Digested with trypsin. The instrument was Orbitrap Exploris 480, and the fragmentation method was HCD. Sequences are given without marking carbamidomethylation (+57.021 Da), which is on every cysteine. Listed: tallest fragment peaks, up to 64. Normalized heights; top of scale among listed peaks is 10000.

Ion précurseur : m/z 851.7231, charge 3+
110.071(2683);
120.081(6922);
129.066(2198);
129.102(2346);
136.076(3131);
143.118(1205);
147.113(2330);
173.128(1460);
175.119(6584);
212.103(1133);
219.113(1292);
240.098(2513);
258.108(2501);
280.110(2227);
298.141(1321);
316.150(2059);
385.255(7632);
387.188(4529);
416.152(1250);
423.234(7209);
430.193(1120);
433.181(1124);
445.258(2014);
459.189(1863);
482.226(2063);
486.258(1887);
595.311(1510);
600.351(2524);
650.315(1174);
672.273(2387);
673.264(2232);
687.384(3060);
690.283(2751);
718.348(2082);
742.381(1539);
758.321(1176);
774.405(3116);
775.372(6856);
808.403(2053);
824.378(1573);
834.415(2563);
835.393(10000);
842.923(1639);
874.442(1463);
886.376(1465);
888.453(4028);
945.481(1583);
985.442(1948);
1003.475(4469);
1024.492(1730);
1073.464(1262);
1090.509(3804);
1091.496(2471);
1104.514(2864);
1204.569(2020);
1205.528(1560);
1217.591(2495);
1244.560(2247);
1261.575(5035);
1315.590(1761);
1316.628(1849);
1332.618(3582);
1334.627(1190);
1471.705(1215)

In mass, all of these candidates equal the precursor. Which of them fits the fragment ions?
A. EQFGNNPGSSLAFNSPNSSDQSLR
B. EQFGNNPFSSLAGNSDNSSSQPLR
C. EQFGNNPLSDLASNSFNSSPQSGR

EQFGNNPFSSLAGNSDNSSSQPLR, choice B. b and y ions matched in the spectrum: 6 for A, 13 for B and 4 for C.

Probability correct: 99%
Peak identities: {"175.119": "y1", "385.255": "y3", "600.351": "y5", "687.384": "y6", "774.405": "y7", "888.453": "y8", "1003.475": "y9", "1090.509": "y10", "1204.569": "y11", "1261.575": "y12", "1332.618": "y13", "258.108": "b2", "690.283": "b6", "1244.560": "y12-NH3", "1315.590": "y13-NH3", "240.098": "b2-H2O", "672.273": "b6-H2O", "673.264": "b6-NH3", "129.066": "int AG", "212.103": "int NP", "433.181": "int FGNN", "120.081": "Imm-F"}